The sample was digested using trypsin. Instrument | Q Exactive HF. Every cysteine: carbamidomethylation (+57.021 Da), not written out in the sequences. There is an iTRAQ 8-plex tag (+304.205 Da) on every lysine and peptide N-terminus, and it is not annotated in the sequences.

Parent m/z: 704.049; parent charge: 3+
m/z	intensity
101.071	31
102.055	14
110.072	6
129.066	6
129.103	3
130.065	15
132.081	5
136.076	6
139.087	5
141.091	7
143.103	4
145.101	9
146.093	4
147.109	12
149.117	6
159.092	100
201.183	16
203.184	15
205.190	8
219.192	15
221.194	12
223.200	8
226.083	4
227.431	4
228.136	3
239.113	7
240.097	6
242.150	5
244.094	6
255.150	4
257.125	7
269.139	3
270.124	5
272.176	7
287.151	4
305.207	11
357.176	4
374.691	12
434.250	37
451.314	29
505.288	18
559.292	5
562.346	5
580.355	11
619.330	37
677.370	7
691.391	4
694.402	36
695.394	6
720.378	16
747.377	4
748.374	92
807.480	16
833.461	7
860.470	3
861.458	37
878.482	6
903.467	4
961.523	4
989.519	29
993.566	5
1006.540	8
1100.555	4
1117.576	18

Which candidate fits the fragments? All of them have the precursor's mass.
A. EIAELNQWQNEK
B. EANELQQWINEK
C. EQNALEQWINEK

B; EANELQQWINEK. The number of matched b and y ions is 4 for A, 12 for B and 9 for C.

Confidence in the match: very high, 99%
Explained peaks: [(451.314, "y1"), (580.355, "y2"), (694.402, "y3"), (807.480, "y4"), (993.566, "y5"), (434.250, "b1"), (505.288, "b2"), (619.330, "b3"), (748.374, "b4"), (861.458, "b5"), (989.519, "b6"), (1117.576, "b7"), (562.346, "y2-18"), (677.370, "y3-17"), (1100.555, "b7-17"), (720.378, "a4"), (833.461, "a5"), (961.523, "a6"), (226.083, "internal NE-18"), (242.150, "internal LQ"), (244.094, "internal NE"), (257.125, "internal QQ"), (357.176, "internal NEL"), (101.071, "Q immonium"), (102.055, "E immonium"), (159.092, "W immonium")]